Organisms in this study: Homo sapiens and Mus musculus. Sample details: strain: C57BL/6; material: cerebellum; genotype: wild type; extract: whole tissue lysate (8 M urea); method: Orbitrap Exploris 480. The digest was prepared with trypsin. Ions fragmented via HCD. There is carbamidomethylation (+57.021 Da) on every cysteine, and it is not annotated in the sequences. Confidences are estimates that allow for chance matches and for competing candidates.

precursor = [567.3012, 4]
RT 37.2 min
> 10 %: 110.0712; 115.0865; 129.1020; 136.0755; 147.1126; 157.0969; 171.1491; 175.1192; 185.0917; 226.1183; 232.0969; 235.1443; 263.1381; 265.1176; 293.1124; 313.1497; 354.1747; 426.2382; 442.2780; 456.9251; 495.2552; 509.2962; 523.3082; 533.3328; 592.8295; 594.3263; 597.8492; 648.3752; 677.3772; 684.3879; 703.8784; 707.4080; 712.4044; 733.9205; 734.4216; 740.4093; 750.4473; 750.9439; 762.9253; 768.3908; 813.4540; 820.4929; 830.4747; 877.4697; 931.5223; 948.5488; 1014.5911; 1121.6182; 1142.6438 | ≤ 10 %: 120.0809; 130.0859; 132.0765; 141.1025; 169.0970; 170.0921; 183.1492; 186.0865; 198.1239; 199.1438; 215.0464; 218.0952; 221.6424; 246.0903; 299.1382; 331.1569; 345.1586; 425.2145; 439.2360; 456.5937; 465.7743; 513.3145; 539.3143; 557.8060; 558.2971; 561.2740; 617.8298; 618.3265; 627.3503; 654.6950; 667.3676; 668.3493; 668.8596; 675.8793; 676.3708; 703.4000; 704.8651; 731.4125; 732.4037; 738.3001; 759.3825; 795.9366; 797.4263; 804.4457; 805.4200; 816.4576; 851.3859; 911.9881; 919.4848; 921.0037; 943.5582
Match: VYYSQTTQTESRPLVAPGIR
Match probability: 99%
PTMs: none | Calculated monoisotopic mass: 2265.1753 Da | Share of listed intensity explained: 28% | Cleavages seen: 12 of 19 | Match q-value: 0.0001 | Source protein: ATP-sensitive inward rectifier potassium channel 10 (Kcnj10, Q9JM63) | Location: 7-26 | Neutral mass: 2265.176 Da
Labelled peaks: 136.0755 Y immonium | 648.3752 y12++ | 712.4044 y13++ | 226.1183 int APG | 235.1443 a2+ | 263.1381 b2+ | 533.3328 y10++ | 762.9253 y14++ | 442.2780 y4+ | 175.1192 y1+ | 597.8492 y11++ | 877.4697 y16++ | 813.4540 y15++ | 221.6424 y4++ | 703.4000 y13-H2O++ | 804.4457 y15-H2O++ | 921.0037 y17++ | 513.3145 y5+ | 911.9881 y17-H2O++